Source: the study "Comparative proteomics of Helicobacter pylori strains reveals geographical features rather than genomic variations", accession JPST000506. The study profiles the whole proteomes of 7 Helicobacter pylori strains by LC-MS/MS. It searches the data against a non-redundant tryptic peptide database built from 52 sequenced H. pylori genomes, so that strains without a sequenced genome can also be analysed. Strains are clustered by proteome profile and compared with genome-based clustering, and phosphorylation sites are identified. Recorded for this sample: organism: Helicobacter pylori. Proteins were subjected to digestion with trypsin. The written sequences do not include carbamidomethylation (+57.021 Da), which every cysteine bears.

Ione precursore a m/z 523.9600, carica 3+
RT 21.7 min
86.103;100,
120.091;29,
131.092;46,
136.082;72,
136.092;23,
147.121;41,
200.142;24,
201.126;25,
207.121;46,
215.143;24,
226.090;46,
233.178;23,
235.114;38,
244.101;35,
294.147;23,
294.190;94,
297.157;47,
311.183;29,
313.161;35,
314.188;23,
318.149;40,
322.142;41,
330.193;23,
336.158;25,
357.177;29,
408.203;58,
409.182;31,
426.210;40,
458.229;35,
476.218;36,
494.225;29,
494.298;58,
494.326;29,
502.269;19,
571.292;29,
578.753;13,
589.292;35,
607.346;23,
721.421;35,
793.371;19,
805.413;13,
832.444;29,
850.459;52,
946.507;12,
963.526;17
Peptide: SAYATLLENISLFK - 0.90
Formula: C73H116N16O22 | Theoretical neutral mass: 1568.8450 Da | Mass error: +8.4 ppm | Intensity explained: 25% | Stretches of unproven order: S1-Y3, A4-T5, N9-I10, S11-K14
Peak labels: 494.298 y4, 850.459 y7, 322.142 b3, 476.218 b5-H2O, 589.292 b6-H2O, 721.421 y6, 357.177 internal LEN, 494.225 b5, 832.444 y7-H2O, 336.158 internal YAT, 294.147 a3, 946.507 y8-NH3